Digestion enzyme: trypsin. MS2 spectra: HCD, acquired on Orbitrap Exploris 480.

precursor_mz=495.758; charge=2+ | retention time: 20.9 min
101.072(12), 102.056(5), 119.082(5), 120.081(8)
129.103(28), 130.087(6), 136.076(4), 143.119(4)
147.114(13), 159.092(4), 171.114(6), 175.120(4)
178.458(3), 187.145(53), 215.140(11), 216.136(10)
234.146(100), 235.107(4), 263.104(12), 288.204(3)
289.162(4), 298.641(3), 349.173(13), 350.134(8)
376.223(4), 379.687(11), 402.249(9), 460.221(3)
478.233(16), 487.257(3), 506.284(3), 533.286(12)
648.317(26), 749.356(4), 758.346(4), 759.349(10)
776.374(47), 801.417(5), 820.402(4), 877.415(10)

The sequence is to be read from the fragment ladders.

The precursor, m/z 495.758 with charge state 2+, has neutral mass 989.501 Da.

The y-ion series, read from the C-terminus, with a start of 19.018 (water plus a proton):
y1 175.120: +156.102 = R
y2 289.162: +114.042 = N
y3 402.249: +113.087 = L/I
y4 533.286: +131.037 = M
y5 648.317: +115.031 = D
y6 776.374: +128.057 = Q
Beyond the last y ion, up to the whole peptide (MH+): 214.13 = possibly L/I + T

These singly charged ions give only part of the sequence: (214.13 Da)QDMLNR. Read L as L or I.

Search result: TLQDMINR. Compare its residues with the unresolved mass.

Gap 214.13 -> TL (214.132)
Its calculated mass is 989.496 Da, and the precursor gives 989.501.

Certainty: high, 99%
Fragment ions: imm. Q 101.072, y1 175.120, a2 187.145, b2 215.140, y2 289.162, y6-H2O^2+ 379.687, y3 402.249, y4 533.286, y5 648.317, y6-NH3 759.349, y6 776.374